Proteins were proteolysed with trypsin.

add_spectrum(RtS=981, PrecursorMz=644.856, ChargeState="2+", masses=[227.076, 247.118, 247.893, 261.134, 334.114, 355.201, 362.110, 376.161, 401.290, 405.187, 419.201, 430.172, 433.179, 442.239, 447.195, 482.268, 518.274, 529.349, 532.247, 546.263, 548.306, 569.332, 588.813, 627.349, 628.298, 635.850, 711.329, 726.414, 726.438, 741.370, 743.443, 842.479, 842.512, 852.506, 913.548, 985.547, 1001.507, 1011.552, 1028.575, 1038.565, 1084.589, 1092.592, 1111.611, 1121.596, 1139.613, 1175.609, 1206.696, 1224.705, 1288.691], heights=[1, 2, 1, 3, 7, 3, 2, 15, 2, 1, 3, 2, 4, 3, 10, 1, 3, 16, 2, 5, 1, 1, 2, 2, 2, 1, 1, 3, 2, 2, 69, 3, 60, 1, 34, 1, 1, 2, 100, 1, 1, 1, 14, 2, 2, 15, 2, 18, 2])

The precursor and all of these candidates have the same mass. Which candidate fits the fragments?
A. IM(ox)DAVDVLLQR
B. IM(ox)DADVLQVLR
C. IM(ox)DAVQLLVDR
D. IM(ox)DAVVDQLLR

D, peptide IM(ox)DAVVDQLLR. In terms of matched b and y ions, the counts are 9 for A, 7 for B, 8 for C and 11 for D.

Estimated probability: 99%
What each peak is: 401.290 y3, 529.349 y4, 743.443 y6, 842.512 y7, 913.548 y8, 1028.575 y9, 1175.609 y10, 376.161 b3, 447.195 b4, 546.263 b5, 1001.507 b9, 627.349 y5-NH3, 726.414 y6-NH3, 1011.552 y9-NH3, 1111.611 y10-CH4SO, 419.201 a4, 635.850 prec-H2O^2, 433.179 internal M(ox)DAV